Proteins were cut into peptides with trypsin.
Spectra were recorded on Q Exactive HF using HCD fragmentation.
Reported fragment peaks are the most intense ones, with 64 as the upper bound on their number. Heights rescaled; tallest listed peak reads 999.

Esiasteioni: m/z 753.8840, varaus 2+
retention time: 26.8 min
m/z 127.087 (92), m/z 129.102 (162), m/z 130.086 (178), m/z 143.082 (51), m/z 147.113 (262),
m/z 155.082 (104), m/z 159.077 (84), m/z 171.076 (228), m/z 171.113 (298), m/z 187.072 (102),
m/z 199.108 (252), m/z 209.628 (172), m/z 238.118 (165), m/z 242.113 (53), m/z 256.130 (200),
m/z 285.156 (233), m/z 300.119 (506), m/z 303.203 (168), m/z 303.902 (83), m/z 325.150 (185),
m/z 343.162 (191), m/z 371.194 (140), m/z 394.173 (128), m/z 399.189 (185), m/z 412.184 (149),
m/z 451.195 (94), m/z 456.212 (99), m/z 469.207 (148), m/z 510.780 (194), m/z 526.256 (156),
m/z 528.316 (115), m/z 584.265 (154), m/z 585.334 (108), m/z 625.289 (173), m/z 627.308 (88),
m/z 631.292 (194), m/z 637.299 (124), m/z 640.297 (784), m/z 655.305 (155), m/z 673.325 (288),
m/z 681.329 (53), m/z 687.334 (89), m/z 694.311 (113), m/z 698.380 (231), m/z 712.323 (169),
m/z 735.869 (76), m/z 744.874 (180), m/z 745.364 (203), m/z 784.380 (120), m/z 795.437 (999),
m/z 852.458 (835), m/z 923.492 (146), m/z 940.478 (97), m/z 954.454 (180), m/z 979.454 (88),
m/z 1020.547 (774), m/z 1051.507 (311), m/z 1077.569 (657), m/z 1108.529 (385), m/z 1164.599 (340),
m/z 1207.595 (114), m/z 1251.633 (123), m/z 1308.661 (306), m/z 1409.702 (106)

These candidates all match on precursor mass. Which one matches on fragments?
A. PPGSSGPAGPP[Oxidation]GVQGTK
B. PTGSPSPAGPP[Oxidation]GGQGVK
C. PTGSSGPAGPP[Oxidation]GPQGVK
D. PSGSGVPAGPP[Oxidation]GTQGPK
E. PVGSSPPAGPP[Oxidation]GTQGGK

Option C. Ion types: b and y; matched: 2 for A, 9 for B, 22 for C, 3 for D and 3 for E.

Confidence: 90%
Fragment ions: 127.087 (internal-GP-CO), 129.102 (y1-H2O), 130.086 (y1-NH3), 143.082 (internal-P[Oxidation]G-CO), 147.113 (y1), 155.082 (internal-GP), 159.077 (internal-TG), 171.076 (internal-P[Oxidation]G), 171.113 (a2), 199.108 (b2), 238.118 (b3-H2O), 242.113 (internal-SGP), 256.130 (b3), 285.156 (internal-QGV), 303.203 (y3), 325.150 (b4-H2O), 343.162 (b4), 412.184 (b5-H2O), 469.207 (b6-H2O), 510.780 (y11^2), 528.316 (y5), 584.265 (b7), 585.334 (y6), 627.308 (a8), 637.299 (b8-H2O), 655.305 (b8), 694.311 (b9-H2O), 698.380 (y7), 712.323 (b9), 744.874 (precursor-H2O^2), 745.364 (precursor-NH3^2), 795.437 (y8), 852.458 (y9), 923.492 (y10), 979.454 (b12), 1020.547 (y11), 1077.569 (y12), 1164.599 (y13), 1251.633 (y14), 1308.661 (y15), 1409.702 (y16)